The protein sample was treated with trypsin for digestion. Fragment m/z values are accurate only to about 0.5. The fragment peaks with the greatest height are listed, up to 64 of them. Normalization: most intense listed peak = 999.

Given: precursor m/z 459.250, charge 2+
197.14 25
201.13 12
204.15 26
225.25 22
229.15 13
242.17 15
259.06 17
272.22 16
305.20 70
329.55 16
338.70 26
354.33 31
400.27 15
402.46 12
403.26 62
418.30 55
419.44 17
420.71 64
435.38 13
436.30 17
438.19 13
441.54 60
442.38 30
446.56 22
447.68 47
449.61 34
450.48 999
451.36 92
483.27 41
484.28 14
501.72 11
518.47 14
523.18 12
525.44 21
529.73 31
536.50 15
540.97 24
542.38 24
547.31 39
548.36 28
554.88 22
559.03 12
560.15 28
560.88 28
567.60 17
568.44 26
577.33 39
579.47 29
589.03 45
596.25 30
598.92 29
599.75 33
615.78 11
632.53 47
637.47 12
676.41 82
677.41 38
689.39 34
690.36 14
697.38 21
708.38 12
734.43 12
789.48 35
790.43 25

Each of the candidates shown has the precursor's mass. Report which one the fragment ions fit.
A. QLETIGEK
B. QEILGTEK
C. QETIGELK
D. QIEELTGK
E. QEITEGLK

Answer: D
Tally of matched b and y ions: 6 for A, 4 for B, 4 for C, 8 for D and 3 for E.

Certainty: 99%
What each peak is:
204.15  y2
305.20  y3
418.30  y4
547.31  y5
676.41  y6
789.48  y7
225.25  b2-NH3
483.27  b4-NH3
596.25  b5-NH3
697.38  b6-NH3
450.48  precursor-H2O++
419.44  y4 13C
484.28  b4-NH3 13C
677.41  y6 13C